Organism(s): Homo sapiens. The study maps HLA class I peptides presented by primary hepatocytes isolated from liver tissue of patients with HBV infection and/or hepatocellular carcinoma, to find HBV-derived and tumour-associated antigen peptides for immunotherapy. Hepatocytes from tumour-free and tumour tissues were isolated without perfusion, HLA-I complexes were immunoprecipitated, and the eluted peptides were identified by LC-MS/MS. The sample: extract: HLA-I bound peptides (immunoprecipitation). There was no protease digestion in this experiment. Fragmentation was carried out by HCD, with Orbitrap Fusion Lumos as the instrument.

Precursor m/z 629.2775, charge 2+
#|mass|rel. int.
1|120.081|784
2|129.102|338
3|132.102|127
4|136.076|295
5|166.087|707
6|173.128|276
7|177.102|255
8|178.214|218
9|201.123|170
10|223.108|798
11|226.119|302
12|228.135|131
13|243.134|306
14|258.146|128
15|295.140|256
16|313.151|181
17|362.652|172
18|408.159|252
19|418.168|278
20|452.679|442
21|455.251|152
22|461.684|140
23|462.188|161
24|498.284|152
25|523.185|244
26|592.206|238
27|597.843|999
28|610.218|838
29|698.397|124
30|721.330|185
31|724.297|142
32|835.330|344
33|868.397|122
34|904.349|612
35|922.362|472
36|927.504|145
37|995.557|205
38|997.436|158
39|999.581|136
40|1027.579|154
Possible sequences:
1. PYM(ox)DSPQSIGF (confident, 99%)
Modified residues: oxidation on M3
Calculated mass: 1256.5383 Da
Bonds covered: 8 of 10
From protein: Protein-L-isoaspartate(D-aspartate) O-methyltransferase (PCMT1, P22061)
Protein positions: 45-55
Species: Homo sapiens
Order taken from the database: P1-Y2, P6-Q7
Fragment assignments: y1 = 166.087; y2 = 223.108; y9 = 997.436; b3 = 408.159; b4 = 523.185; b5 = 610.218; b7 = 835.330; b8 = 922.362; b5-H2O = 592.206; b8-H2O = 904.349; internal-SI-CO = 173.128; internal-SI = 201.123; internal-PQ = 226.119; internal-SIG = 258.146; internal-SPQ-H2O = 295.140; internal-SPQ = 313.151; imm(F) = 120.081; imm(Y) = 136.076